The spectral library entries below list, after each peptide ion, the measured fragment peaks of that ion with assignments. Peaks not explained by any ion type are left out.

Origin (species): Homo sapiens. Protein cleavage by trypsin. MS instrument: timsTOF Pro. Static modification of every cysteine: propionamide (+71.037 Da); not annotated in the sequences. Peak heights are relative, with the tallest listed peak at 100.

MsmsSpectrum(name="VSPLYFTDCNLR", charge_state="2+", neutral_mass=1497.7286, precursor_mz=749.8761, peakList={
    939.44: (100, "y7"),
    656.82: (97, "y10²⁺"),
    1102.50: (95, "y8"),
    792.37: (66, "y6"),
    691.32: (32, "y5"),
    374.21: (32, "PLY internal"),
    576.30: (28, "y4"),
    560.31: (16, "b5"),
    1215.58: (13, "y9"),
    298.18: (13, "SPL internal"),
    521.28: (12, "PLYF internal"),
    397.25: (10, "b4"),
    608.30: (10, "y9²⁺"),
    542.74: (7, "y8-H2O²⁺"),
    266.15: (7, "b3-H2O"),
    461.24: (7, "SPLY internal")
})
How sure: 99%

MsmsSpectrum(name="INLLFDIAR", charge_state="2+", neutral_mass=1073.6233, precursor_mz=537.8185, peakList={
    734.42: (100, "y6"),
    621.34: (100, "y5"),
    847.50: (57, "y7"),
    961.54: (40, "y8"),
    359.24: (34, "y3"),
    474.27: (23, "y4"),
    341.22: (22, "b3"),
    228.14: (16, "b2"),
    604.31: (6, "y5-NH3"),
    944.53: (5, "y8-NH3"),
    342.21: (4, "y3-NH3"),
    229.14: (3, "b2 13C")
})
How sure: 99%

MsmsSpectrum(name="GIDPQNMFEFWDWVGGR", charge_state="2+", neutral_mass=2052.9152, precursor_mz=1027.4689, peakList={
    884.90: (100, "y14²⁺"),
    1022.49: (28, "y8"),
    739.31: (28, "b7-NH3"),
    689.34: (27, "y6"),
    1179.50: (23, "b10"),
    388.23: (21, "y4"),
    608.27: (20, "b6-NH3"),
    875.40: (16, "y7"),
    232.14: (15, "y2"),
    756.34: (15, "b7"),
    942.42: (13, "y15²⁺")
})
How sure: 99%

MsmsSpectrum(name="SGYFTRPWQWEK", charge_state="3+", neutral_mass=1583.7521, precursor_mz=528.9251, peakList={
    639.33: (100, "y9²⁺"),
    565.79: (60, "y8²⁺"),
    462.24: (35, "y3"),
    749.37: (31, "y11²⁺"),
    630.33: (22, "y9-H2O²⁺"),
    720.86: (15, "y10²⁺"),
    308.13: (14, "b3"),
    405.22: (12, "FTR internal"),
    480.91: (10, "y10³⁺"),
    515.26: (9, "y7²⁺")
})
How sure: 99%